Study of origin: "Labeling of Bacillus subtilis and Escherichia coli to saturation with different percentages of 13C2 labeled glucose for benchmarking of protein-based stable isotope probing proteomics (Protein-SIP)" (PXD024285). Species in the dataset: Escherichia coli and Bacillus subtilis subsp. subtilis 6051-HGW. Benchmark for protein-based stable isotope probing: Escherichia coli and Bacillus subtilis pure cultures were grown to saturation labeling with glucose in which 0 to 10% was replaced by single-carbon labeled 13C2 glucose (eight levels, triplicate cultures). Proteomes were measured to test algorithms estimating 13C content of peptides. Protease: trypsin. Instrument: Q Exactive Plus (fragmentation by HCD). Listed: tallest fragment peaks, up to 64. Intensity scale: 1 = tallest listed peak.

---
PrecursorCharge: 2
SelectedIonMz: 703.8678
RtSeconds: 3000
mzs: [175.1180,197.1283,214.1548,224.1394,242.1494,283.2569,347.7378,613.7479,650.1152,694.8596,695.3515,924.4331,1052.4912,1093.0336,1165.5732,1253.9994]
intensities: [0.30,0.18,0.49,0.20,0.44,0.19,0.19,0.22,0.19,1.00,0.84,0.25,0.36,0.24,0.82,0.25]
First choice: QLIQSEEEFKR 90%
Chemical formula: C61H99N17O21; Matched intensity: 76%; Bonds covered: 4 of 10; Protein's organism: Bacillus subtilis
Peak labels: y1 at 175.1180, a2 at 214.1548, b2-H2O at 224.1394, b2 at 242.1494, parent-H2O++ at 694.8596, parent-NH3++ at 695.3515, y7 at 924.4331, y8 at 1052.4912, y9 at 1165.5732